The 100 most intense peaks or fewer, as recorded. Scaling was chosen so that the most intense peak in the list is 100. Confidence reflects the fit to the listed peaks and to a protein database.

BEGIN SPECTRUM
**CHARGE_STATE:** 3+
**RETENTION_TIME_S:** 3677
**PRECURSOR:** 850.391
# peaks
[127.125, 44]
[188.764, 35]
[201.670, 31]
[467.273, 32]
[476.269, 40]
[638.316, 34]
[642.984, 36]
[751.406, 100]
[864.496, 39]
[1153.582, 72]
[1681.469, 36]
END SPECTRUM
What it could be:
* [+304.2071]-MISDISSDIEALGC[+57.0215]SMDQDSA 60%
Peak identities:
751.406	b4
1153.582	b8
127.125	tag reporter
864.496	b5

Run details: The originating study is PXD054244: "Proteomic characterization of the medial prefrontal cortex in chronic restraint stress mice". Organism: Mus musculus. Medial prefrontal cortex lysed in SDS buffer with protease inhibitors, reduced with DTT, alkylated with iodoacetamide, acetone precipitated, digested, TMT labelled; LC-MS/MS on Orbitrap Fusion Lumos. Experimental condition: material: medial prefrontal cortex. Digestion enzyme: trypsin. The data come from Orbitrap Fusion Lumos.